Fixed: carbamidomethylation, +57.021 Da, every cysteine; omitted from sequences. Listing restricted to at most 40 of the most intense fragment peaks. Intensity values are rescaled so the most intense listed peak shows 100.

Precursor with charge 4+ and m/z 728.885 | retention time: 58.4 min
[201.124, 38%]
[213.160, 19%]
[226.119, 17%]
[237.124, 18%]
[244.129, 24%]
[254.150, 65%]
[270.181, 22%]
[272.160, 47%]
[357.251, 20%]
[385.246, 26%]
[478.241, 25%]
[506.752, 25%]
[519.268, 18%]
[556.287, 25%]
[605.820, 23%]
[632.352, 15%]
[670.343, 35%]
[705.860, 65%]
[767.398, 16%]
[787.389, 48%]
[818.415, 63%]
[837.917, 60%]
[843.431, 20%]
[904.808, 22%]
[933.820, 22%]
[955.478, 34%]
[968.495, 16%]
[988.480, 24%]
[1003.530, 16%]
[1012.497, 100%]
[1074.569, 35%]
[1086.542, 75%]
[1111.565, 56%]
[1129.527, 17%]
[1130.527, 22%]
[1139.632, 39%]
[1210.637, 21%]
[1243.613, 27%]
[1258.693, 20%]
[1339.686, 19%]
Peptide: LSALLDKPVSDVTYAEVVGHGEIWSAR (prob. 0.99)
Explained intensity: 82% | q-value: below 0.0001 | Protein match: Bifunctional aspartokinase/homoserine dehydrogenase (GPY51_06790, A0A6L9JL11) | Location: 110-136 | Taxon: Photorhabdus laumondii | Observed mass: 2911.511 Da | Order taken from the database: L5-D6, P8-V9, S10-D11, G21-E22, W24-R27
Annotation:
ion	m/z
y9+	1012.50
y20++	1086.54
y13++	705.86
b3-H2O+	254.15
y7+	818.42
y15++	837.92
y10+	1111.57
y14++	787.39
b3+	272.16
b11+	1139.63
b2+	201.12
y12++	670.34
y8+	955.48
b4+	385.25
y10++	556.29
y8++	478.24
y9++	506.75
y18++	988.48
internal DK	244.13
y11++	605.82
y26+++	933.82
y25+++	904.81
y11+	1210.64
y23+++	843.43
a4+	357.25
y12+	1339.69
y4+	519.27
y21+++	767.40
y5+	632.35

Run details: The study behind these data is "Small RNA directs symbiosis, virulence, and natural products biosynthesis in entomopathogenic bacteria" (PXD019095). Sample species: Photorhabdus laumondii. Enzyme used for proteolysis: trypsin. MS used: Q Exactive.